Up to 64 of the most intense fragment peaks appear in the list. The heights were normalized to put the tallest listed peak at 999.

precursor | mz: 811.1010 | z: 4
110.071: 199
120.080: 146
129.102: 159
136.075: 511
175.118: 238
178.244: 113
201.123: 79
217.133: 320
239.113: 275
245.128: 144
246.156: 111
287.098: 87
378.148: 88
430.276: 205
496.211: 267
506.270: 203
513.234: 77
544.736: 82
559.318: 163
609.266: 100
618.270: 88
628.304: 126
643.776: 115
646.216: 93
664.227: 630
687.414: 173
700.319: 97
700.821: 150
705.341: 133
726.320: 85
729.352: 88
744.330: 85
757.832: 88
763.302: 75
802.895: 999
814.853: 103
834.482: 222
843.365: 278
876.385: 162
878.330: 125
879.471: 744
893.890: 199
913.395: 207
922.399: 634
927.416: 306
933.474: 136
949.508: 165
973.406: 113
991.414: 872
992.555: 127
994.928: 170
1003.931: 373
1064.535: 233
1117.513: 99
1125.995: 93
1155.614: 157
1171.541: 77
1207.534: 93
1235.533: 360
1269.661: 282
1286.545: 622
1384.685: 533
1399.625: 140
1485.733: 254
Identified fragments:
y1 +R: 175.118
y2 +A: 246.156
y4 +AL: 430.276
y5 +E: 559.318
y6 +K: 687.414
y7 +F: 834.482
y8 +D: 949.508
y9 +D: 1064.535
y10 +C[+119.0041]: 1286.545
y10^2: 643.776
y11 +I: 1399.625
y11^2: 700.319
y12^2 +D: 757.832
y13^2 +N: 814.853
y14^2 +G: 843.365
y15^2 +T: 893.890
y16^2 +G: 922.399
y17^2 +Y: 1003.931
y19^2 +PF: 1125.995
b5: 628.304
b6 +T: 729.352
b7 +M[+15.9949]: 876.385
b8 +D: 991.414
b8^2: 496.211
b9^2 +P: 544.736
b10 +F: 1235.533
b10^2: 618.270
y16-H2O^2: 913.395
y17-H2O^2: 994.928
b8-CH4SO: 927.416
b8-H2O: 973.406
b10-CH4SO: 1171.541
b10-H2O^2: 609.266
a2: 201.123
a10: 1207.534
int PF-CO: 217.133
int PF: 245.128
int GND: 287.098
F immonium: 120.080
Y immonium: 136.075
y11^2 iso1: 700.821
Likeliest peptide: IDRNETM[+15.9949]DPFYGTGNDIC[+119.0041]DDFKEALAR
ID confidence: fairly high
Modifications: oxidation on M7 and cysteinylation on C18
Molecular formula: C135H205N37O50S3
Monoisotopic mass: 3240.3798 Da
Error: -1.5 ppm
Cleavages seen: 21 of 26
Order not shown by the fragments: I1-E5, A24-L25

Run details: Biological source: Prevotella intermedia ATCC 25611 = DSM 20706. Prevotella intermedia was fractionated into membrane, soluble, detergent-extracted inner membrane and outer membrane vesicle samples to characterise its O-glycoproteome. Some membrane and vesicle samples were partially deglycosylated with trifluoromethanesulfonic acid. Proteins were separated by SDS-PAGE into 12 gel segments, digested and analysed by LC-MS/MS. The sample: strain: ATCC 25611. Proteins were digested with trypsin. Instrument | Orbitrap Fusion Lumos.